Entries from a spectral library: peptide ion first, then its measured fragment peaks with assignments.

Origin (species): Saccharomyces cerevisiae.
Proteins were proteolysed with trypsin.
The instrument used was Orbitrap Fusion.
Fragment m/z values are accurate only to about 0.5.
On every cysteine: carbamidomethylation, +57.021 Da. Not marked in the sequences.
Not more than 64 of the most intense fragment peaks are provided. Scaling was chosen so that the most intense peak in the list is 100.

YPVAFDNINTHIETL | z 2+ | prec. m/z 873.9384
342.19	6	b(3)-H2O
415.25	6	?
431.43	8	b(4)
485.88	13	?
529.13	6	?
530.28	8	?
555.29	6	?
558.19	7	?
566.91	8	?
597.55	7	?
612.38	12	y(5)
613.19	11	?
623.04	15	?
626.21	7	?
636.68	16	?
642.36	7	?
674.18	12	?
693.40	29	b(6)
694.23	23	?
729.27	18	?
743.92	16	y(13) 2+
757.66	21	?
758.52	46	?
766.58	19	?
785.96	18	?
792.78	20	y(14) 2+
808.62	38	b(14) 2+
821.63	35	?
844.97	19	?
848.56	31	?
856.30	100	?
857.37	40	?
865.34	50	precursor-H2O 2+
903.29	11	?
920.48	14	b(8)
938.14	9	?
940.37	9	y(8)
951.31	14	?
956.25	21	?
975.99	10	?
981.43	8	?
1018.56	8	?
1034.53	10	b(9)
1043.49	10	?
1046.66	10	?
1054.70	15	y(9)
1074.33	9	?
1089.60	14	?
1118.64	9	b(10)-NH3
1119.97	17	?
1121.08	15	?
1152.24	8	?
1169.71	16	y(10)
1170.59	9	y(10) M+1
1171.73	6	?
1175.08	7	?
1178.75	9	?
1256.58	6	?
1272.79	10	b(11)
1273.61	7	b(11) M+1
1299.68	5	y(11)-NH3
1316.63	8	y(11)
1388.72	12	?
1487.77	6	?
Reliability: firm, 99%